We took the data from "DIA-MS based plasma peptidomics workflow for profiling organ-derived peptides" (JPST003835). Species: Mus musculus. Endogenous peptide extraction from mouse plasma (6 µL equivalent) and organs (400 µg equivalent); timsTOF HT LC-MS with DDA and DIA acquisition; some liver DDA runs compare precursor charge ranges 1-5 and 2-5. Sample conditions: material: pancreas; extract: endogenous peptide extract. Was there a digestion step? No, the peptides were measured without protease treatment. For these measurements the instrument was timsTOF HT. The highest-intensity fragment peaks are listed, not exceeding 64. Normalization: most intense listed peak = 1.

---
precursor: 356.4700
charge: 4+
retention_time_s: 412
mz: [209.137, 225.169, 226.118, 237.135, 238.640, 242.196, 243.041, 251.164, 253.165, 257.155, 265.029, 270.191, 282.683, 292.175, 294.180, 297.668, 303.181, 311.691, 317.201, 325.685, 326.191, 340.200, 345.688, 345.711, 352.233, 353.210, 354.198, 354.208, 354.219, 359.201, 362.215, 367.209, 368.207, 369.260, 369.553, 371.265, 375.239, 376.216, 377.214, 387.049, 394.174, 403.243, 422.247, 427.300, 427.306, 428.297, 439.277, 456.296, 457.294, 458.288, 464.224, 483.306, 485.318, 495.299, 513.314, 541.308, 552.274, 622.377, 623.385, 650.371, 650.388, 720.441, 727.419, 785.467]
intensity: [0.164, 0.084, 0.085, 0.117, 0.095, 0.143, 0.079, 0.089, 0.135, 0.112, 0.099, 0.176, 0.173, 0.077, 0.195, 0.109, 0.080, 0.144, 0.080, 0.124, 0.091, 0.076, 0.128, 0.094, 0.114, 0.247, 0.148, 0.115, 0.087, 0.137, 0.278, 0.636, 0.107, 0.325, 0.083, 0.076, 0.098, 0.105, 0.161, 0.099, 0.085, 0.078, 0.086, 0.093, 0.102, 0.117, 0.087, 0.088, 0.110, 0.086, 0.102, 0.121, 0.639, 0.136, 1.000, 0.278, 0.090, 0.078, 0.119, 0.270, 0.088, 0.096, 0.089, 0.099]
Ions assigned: b2 +RL (270.191), b3 +V (369.260), b4 +S (456.296), b5 +G (513.314), b6 +H (650.371), b6^2 (325.685), b7^2 +T (376.216), b11^3 (369.553), y5-NH3 (485.318), b2-NH3 (253.165), b3-NH3 (352.233), b5-H2O (495.299), b7-H2O^2 (367.209), a2 (242.196), a4 (428.297), a6 (622.377), int KGLK (427.300)
Match: RLVSGHTVAKGLKG [secure]
Mods: none
Calculated monoisotopic mass: 1421.8467 Da
Error: +3.0 ppm
Share of listed intensity explained: 44%
Backbone bonds with an ion: 7 of 13
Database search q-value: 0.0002
From protein: Bile salt-activated lipase (Cel, Q64285)
Protein positions: 366-379
Measured neutral mass: 1421.851 Da
Stretches of unproven order: R1-L2, V8-G11, L12-G14